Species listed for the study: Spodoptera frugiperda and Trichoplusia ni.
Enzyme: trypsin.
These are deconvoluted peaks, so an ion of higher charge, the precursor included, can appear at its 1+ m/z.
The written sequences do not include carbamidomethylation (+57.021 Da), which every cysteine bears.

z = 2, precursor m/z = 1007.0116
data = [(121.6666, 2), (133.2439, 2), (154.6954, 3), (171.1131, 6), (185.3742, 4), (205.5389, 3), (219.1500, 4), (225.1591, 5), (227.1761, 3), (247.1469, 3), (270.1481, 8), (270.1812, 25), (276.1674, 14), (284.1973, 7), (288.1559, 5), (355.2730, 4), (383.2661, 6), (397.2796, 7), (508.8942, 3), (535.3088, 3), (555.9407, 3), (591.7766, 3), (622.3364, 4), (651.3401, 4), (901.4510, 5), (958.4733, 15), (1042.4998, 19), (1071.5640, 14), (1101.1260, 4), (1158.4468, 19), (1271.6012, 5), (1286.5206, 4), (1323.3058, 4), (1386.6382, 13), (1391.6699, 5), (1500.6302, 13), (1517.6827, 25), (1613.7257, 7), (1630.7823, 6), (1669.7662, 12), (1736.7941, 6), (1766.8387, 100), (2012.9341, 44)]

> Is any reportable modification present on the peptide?
None.

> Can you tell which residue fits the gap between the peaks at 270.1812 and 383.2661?
The separation is 113.0849, consistent with leucine or isoleucine (L/I) at residue mass 113.0841.

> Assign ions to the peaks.
535.3088  y5
622.3364  y6
1042.4998  y10
1271.6012  y12
1386.6382  y13
1517.6827  y14
1630.7823  y15
171.1131  b2
270.1812  b3
383.2661  b4
1391.6699  b13
1500.6302  y14-NH3
1613.7257  y15-NH3
355.2730  a4
284.1973  AVL internal
288.1559  STV internal
397.2796  AVLL internal

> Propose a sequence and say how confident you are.
VAVLLMDTQGTFDSTSTVK, probability 0.99